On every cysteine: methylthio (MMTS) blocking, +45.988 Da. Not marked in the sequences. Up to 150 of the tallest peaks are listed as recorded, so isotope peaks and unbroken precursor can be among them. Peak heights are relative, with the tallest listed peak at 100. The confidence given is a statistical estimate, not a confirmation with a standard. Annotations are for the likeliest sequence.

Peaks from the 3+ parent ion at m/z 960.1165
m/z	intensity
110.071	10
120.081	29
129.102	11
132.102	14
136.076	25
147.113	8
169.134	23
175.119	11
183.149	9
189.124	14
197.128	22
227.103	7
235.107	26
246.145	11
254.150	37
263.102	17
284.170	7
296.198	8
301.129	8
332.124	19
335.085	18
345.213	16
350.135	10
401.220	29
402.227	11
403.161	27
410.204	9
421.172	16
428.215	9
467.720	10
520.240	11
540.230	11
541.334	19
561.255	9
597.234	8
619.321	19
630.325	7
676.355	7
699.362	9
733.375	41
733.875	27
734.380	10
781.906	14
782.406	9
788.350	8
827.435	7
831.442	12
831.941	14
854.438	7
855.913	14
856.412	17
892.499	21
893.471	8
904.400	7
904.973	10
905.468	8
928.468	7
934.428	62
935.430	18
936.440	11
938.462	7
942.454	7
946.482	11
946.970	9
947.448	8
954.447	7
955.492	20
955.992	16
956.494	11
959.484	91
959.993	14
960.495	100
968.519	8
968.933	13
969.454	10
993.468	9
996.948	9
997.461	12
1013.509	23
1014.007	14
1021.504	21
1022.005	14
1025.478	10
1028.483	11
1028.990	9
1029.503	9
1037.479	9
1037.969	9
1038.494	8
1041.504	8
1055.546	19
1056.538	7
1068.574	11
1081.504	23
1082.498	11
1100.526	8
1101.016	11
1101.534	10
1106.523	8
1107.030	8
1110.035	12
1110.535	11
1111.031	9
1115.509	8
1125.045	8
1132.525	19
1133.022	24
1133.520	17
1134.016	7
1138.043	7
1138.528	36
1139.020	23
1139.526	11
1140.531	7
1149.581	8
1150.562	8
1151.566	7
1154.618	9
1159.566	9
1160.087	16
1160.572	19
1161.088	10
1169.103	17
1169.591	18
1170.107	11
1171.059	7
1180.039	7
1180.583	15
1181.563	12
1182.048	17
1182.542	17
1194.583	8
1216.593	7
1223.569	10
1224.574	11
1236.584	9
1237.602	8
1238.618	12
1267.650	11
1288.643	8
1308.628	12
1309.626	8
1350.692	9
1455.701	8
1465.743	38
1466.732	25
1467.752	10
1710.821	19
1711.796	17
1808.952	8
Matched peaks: 934.428 y7, 120.081 imm(F), 403.161 b4-H2O, 235.107 a2, 136.076 imm(Y), 1081.504 y8, 1710.821 y14, 332.124 b3-H2O, 935.430 y7 M+1, 856.412 y14 2+ M+1, 263.102 b2, 421.172 b4, 855.913 y14 2+, 1308.628 y10, 936.440 y7 M+2, 1082.498 y8 M+1, 520.240 b5, 129.102 y1-H2O, 350.135 b3, 110.071 imm(H), 467.720 y7 2+, 1037.479 y17 2+, 1455.701 y11, 1106.523 y19-H2O 2+, 1107.030 y19-H2O 2+ M+1, 147.113 y1, 1309.626 y10 M+1, 1115.509 y19 2+, 1194.583 y9, 630.325 internal PGTFNL, 1180.039 y20 2+, 284.170 y2
Sequences that fit:
  DFSAVEGVSM[Oxidation]EPGTFNLFPCYQIHK, probability 0.90
Modifications: oxidation on M10 | Molecular formula: C129H188N30O39S3 | Monoisotopic mass: 2877.2812 Da | Precursor error: +16.1 ppm | Intensity explained: 22% | Cleavages seen: 14 of 24 | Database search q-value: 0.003 | Neutral mass: 2877.328 Da | Residues the ladder does not order: D1-F2, G7-V8, S9-E11, P12-T14, P19-I23

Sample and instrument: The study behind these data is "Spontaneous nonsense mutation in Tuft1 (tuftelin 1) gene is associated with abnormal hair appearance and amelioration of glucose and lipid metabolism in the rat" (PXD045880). The origin of the sample is Rattus norvegicus. Sample conditions: strain: BXH6 recombinant inbred; material: liver; genotype: Tuft1 nonsense mutant. Protease used: trypsin. Data were collected with HCD fragmentation on Orbitrap Exploris 480.